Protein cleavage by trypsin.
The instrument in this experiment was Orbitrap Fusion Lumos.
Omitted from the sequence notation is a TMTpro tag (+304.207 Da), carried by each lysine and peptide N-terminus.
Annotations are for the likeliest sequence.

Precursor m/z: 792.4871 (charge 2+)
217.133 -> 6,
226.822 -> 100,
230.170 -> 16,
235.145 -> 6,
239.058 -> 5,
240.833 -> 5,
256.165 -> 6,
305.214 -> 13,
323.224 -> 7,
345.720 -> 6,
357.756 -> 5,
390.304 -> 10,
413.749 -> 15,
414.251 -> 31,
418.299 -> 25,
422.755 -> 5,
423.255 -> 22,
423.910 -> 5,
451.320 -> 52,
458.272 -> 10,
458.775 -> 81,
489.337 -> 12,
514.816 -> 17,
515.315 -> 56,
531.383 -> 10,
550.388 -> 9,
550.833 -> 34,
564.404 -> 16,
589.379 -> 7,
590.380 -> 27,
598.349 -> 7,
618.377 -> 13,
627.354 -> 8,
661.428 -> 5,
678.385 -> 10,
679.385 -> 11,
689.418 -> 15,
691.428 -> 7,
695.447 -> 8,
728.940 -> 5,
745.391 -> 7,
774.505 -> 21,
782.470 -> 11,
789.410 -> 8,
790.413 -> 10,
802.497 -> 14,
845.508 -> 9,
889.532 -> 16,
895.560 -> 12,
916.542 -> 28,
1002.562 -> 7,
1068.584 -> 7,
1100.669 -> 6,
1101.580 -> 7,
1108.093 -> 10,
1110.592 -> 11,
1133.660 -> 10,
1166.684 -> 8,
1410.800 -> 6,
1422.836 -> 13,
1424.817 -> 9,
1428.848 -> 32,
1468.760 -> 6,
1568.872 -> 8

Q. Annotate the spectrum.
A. [(451.320, "y1"), (564.404, "y2"), (695.447, "y3"), (782.470, "y4"), (895.560, "y5"), (1166.684, "y8"), (418.299, "b1"), (489.337, "b2"), (618.377, "b3"), (689.418, "b4"), (802.497, "b5"), (889.532, "b6"), (1133.660, "b8"), (1002.562, "b7-18"), (390.304, "a1"), (590.380, "a3"), (774.505, "a5"), (305.214, "intact tag")]

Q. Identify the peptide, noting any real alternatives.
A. LAEALSMLK (0.99)

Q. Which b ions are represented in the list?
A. b1, b2, b3, b4, b5, b6 and b8.

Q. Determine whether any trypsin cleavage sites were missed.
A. None.

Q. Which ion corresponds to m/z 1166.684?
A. The signal at m/z 1166.684 is annotated y8: the last 8 residues (AEALSMLK), charge 1+.